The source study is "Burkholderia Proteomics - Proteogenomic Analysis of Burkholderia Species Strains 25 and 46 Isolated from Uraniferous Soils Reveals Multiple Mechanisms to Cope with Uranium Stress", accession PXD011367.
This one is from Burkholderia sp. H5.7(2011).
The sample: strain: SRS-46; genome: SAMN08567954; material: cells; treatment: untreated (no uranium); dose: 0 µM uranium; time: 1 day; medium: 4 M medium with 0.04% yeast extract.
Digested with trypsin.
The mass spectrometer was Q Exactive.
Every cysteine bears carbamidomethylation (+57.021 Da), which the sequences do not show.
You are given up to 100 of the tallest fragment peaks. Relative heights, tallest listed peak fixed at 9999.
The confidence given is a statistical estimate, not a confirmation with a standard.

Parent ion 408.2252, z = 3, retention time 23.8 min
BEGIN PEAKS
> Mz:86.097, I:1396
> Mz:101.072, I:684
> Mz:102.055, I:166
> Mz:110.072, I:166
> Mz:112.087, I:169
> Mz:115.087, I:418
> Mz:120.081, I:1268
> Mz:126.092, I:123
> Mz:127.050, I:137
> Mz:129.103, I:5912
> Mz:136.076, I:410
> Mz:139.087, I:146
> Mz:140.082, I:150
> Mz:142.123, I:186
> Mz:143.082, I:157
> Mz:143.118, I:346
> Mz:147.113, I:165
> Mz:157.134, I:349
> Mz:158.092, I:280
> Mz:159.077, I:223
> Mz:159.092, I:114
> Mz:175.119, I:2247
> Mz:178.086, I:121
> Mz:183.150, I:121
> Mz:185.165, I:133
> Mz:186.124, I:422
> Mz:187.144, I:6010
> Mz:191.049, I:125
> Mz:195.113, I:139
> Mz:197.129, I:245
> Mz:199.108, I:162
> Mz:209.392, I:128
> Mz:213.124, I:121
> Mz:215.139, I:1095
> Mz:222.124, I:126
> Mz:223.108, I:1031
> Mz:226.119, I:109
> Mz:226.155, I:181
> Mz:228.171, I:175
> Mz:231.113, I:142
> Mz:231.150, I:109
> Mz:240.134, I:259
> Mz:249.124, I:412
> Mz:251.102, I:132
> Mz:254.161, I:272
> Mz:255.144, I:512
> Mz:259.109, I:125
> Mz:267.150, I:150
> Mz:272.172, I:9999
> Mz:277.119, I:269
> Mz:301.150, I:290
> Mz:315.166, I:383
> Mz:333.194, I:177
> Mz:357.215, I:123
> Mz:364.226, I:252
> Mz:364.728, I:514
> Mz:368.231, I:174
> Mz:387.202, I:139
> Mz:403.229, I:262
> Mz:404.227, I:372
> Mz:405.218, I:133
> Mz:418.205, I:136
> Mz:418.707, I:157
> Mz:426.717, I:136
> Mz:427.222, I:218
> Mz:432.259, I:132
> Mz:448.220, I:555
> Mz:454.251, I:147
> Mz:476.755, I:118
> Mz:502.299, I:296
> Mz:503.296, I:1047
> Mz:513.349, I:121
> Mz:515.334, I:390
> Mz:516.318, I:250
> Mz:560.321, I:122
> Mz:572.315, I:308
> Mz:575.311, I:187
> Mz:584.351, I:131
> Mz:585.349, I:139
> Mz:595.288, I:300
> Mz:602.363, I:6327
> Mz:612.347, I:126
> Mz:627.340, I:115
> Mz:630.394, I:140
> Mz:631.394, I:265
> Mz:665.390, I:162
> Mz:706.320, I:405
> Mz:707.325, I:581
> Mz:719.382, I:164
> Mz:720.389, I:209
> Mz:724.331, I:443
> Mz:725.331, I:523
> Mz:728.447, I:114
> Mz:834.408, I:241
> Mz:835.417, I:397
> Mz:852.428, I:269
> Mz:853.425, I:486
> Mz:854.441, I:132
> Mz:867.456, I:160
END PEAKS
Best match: VKEFFGKDPR
Assignment confidence: firm, 98%
Close rivals: -
Calculated monoisotopic mass: 1221.6506 Da; Error: +2.6 ppm; Matched intensity: 30%; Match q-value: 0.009; Residues the ladder does not order: V1-K2, G6-K7
Assignments: Imm-E (102.055), Imm-R-NH3 (112.087), Imm-F (120.081), y1-NH3 (158.092), y1 (175.119), b2 (228.171), y2-H2O (254.161), y2-NH3 (255.144), y2 (272.172), int(GKD) (301.150), int(FGK) (333.194), b3 (357.215), y3 (387.202), int(FGKD) (448.220), y5 (572.315), y6 (719.382)